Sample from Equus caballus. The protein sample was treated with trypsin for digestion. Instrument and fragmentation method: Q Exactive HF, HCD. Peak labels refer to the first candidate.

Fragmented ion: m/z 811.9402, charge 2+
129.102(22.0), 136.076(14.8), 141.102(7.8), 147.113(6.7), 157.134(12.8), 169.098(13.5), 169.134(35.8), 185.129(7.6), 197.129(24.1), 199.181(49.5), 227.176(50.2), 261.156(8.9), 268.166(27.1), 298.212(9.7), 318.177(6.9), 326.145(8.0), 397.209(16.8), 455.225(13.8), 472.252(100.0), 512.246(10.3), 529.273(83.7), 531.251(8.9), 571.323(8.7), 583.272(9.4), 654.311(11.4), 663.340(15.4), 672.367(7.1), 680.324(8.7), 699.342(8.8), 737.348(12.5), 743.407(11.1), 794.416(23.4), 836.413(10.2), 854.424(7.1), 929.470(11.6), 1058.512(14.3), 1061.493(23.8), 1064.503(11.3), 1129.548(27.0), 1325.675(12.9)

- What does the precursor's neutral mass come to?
  It is 1621.866 Da, since (m/z − 1.00728) × 2 gives that value.

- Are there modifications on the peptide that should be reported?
  Yes, list carbamidomethylation on E8.

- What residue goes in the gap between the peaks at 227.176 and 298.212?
  For a gap of 71.036, the match is alanine (A), with residue mass 71.037.

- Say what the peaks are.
  147.113 -> y1, 261.156 -> y2, 472.252 -> y4, 571.323 -> y5, 672.367 -> y6, 743.407 -> y7, 929.470 -> y8, 1058.512 -> y9, 1129.548 -> y10, 1325.675 -> y12, 663.340 -> y12^2, 227.176 -> b2, 298.212 -> b3, 129.102 -> y1-18, 455.225 -> y4-17, 199.181 -> a2, 141.102 -> internal AP-28, 157.134 -> internal IA-28, 169.098 -> internal AP, 169.134 -> internal PV-28, 185.129 -> internal IA, 197.129 -> internal PV, 268.166 -> internal APV, 326.145 -> internal PNN, 397.209 -> internal PVAE, 583.272 -> internal PVAEE(+57.02), 654.311 -> internal PVAEE(+57.02)A

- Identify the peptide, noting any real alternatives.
  LIAPVAEE(+57.02)ATVPNNK [0.85] / LIAPVAE(+57.02)EATVPNNK [0.05]
The site of the modification is ambiguous.